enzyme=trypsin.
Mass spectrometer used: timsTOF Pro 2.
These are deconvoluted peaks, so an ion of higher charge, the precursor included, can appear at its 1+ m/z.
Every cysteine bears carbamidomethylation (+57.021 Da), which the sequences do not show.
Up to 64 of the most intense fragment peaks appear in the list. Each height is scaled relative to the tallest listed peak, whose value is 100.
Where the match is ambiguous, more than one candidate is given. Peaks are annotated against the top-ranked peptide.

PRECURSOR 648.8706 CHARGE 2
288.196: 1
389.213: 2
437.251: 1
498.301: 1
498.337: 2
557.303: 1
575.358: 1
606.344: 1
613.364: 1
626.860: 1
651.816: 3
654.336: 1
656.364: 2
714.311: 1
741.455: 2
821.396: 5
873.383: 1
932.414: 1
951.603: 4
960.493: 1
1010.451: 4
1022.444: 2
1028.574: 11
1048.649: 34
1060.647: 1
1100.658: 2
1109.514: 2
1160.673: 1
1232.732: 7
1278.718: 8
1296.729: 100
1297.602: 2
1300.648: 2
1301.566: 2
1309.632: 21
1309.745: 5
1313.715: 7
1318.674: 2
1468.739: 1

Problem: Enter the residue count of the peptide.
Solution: It has 11 residues.

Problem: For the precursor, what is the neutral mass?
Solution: 1295.727 Da, the result of (m/z minus 1.00728) times 2.

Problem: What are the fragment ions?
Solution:
* 498.337 = y4
* 613.364 = y5 +D
* 741.455 = y6 +K
* 951.603 = y8 +PI
* 1048.649 = y9 +P
* 575.358 = y10^2 +T
* 1296.729 = precursor

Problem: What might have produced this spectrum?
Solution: M[+15.9949]TPPIKDLLPR
Confidence in the match: 0.99
Could also be: -

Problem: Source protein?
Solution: Splicing factor 3B subunit 1 (Sf3b1, Q99NB9), residues 1009 to 1019.